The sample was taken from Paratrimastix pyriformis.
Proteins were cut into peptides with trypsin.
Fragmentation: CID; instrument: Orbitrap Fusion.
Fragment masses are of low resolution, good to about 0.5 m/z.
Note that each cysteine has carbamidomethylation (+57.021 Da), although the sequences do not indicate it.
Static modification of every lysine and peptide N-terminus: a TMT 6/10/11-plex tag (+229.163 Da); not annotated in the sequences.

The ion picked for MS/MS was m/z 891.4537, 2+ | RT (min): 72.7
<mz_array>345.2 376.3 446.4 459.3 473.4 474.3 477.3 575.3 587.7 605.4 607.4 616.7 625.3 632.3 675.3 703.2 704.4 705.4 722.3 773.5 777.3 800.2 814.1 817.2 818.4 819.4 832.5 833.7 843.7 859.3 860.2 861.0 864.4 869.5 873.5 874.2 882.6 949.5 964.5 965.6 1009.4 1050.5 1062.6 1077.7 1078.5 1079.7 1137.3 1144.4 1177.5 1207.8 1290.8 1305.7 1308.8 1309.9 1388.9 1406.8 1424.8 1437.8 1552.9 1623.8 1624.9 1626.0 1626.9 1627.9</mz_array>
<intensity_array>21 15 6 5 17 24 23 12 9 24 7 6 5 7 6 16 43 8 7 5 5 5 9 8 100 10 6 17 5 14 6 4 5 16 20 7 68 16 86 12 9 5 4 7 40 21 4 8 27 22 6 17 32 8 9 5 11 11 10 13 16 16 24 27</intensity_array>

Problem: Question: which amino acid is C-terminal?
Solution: K (lysine).

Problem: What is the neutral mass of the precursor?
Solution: The value is 1780.893 Da, the product of (m/z − 1.00728) and 2.

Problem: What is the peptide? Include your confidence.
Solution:
  DETGADMEVQTK, 99%

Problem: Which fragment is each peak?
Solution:
b6: 818.4
y6: 964.5
precursor-H2O++: 882.6
y4: 704.4
b8: 1078.5
y10: 1308.8
b9: 1177.5
y3: 605.4
b2: 474.3
y2: 477.3
y9: 1207.8
b1: 345.2
b10: 1305.7
y5: 833.7
b5: 703.2
b7: 949.5
y1: 376.3
b3: 575.3
y6 isotope: 965.6
y11: 1437.8
b6 isotope: 819.4
y10 isotope: 1309.9
y4 isotope: 705.4
b4: 632.3
a2: 446.4
a5: 675.3
y10-H2O: 1290.8
b11: 1406.8
y2-H2O: 459.3
a8: 1050.5
b6-H2O: 800.2
y7-NH3: 1062.6